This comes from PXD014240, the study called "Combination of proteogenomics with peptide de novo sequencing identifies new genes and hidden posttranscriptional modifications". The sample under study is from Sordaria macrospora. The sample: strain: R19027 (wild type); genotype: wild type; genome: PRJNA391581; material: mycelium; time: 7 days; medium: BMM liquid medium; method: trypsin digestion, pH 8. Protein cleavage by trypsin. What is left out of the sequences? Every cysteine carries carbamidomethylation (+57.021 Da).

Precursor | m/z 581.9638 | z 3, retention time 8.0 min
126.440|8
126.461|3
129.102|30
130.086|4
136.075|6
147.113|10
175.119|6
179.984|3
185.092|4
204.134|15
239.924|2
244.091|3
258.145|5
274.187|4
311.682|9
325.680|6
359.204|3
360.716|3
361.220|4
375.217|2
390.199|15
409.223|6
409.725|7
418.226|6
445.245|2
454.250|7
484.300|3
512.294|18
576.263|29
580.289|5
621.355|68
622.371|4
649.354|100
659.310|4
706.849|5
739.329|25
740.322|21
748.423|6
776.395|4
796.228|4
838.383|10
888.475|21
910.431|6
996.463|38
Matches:
1. IRGQGHVSAVYGEGEGK | 99%
Mods: none; Elemental formula: C74H118N24O25; Protein match: glutamate-5-semialdehyde dehydrogenase (SMACR_08386, A0A8S8ZL34); Location: 420-436; Observed mass: 1742.870 Da
Marked peaks:
  147.113 y1
  204.134 y2
  390.199 y4
  576.263 y6
  739.329 y7
  996.463 y10
  512.294 b5
  649.354 b6
  748.423 b7
  418.226 b8^2+
  129.102 y1-18
  130.086 y1-17
  409.223 b8-18^2+
  888.475 b9-18
  484.300 a5
  621.355 a6
  244.091 int GEG
  258.145 int VSA
  136.075 immonium Y